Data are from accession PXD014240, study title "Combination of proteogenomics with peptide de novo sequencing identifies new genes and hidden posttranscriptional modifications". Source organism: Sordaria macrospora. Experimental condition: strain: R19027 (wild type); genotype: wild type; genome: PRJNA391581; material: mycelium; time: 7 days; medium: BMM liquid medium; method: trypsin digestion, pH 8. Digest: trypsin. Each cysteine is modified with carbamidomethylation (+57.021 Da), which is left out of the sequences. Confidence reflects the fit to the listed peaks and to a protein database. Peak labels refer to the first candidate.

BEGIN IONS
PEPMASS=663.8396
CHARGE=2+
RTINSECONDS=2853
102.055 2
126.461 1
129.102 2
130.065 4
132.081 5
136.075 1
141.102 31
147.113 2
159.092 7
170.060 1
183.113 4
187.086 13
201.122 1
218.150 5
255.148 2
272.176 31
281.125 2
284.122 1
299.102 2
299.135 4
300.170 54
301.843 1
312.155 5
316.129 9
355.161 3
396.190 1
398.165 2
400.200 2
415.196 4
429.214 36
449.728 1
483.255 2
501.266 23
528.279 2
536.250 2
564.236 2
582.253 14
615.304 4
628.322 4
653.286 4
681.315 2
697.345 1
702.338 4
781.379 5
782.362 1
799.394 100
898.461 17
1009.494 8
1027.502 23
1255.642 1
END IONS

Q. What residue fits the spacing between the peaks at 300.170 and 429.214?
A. A difference of 129.044 is observed; it matches glutamate (E), residue mass 129.043.

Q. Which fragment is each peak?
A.
  102.06 immonium E
  129.10 y1-H2O
  147.11 y1
  159.09 immonium W
  201.12 y2-NH3
  218.15 y2
  272.18 a2
  281.13 internal PSN-H2O
  284.12 internal PAD
  299.14 internal PSN
  300.17 b2
  316.13 internal WE
  355.16 internal PADA
  398.17 internal NPAD
  400.20 y8^2+
  415.20 internal WEV
  429.21 b3
  449.73 y9^2+
  483.26 y5-H2O
  501.27 y5
  528.28 b4
  582.25 internal PSNPAD
  615.30 y6
  702.34 y7
  781.38 y8-H2O
  782.36 y8-NH3
  799.39 y8
  898.46 y9
  1009.49 y10-H2O
  1027.50 y10

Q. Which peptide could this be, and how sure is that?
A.
#1 LWEVPSNPADAK (0.99)